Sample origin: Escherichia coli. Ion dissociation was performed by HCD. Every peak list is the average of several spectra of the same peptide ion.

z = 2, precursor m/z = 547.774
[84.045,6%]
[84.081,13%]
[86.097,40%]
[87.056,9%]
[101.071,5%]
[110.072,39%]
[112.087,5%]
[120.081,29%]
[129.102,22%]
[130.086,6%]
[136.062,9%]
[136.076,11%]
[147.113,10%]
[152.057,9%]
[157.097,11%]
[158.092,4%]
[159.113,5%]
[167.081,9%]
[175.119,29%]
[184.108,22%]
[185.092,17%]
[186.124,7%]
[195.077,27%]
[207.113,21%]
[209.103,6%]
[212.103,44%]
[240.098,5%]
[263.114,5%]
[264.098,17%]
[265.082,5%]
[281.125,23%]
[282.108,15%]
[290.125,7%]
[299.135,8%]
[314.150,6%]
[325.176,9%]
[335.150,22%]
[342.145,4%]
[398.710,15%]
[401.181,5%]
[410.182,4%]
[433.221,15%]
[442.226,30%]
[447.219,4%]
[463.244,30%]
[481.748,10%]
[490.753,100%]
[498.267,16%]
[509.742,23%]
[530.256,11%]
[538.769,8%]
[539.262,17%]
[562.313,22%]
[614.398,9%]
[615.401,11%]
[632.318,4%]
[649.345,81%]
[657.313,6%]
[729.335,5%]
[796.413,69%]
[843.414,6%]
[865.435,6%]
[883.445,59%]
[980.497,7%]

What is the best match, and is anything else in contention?
NPSFSVKC(cam)R
Chance of being right: 99%
Competing matches: none in contention

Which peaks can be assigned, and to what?
84.081: imm(K-NH3), 87.056: a(1)+, 112.087: imm(R-NH3), 120.081: imm(F), 157.097: internal PS-CO, 158.092: y(1)-NH3+, 167.081: internal PS-H2O, 175.119: y(1)+, 184.108: a(2)+, 185.092: internal PS, 195.077: b(2)-NH3+, 212.103: b(2)+, 281.125: b(3)-H2O+, 282.108: b(3)-NH3+, 299.135: b(3)+, 325.176: y(5)++, 335.150: y(2)+, 398.710: y(6)++, 433.221: y(7)-H2O++, 442.226: y(7)++, 463.244: y(3)+, 481.748: y(8)-H2O++, 490.753: y(8)++, 538.769: parent-H2O++, 539.262: parent-NH3++, 562.313: y(4)+, 649.345: y(5)+, 796.413: y(6)+, 865.435: y(7)-H2O+, 883.445: y(7)+, 980.497: y(8)+

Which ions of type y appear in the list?
y1, y2, y3, y4, y5, y6, y7 and y8.

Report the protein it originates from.
Cysteine synthase A (cysK, P0ABK5), residues 36 to 44.

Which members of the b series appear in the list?
b2 and b3.

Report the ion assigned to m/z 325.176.
The peak at m/z 325.176 comes from y(5)++, that is, the last 5 residues (SVKCR), charge 2+.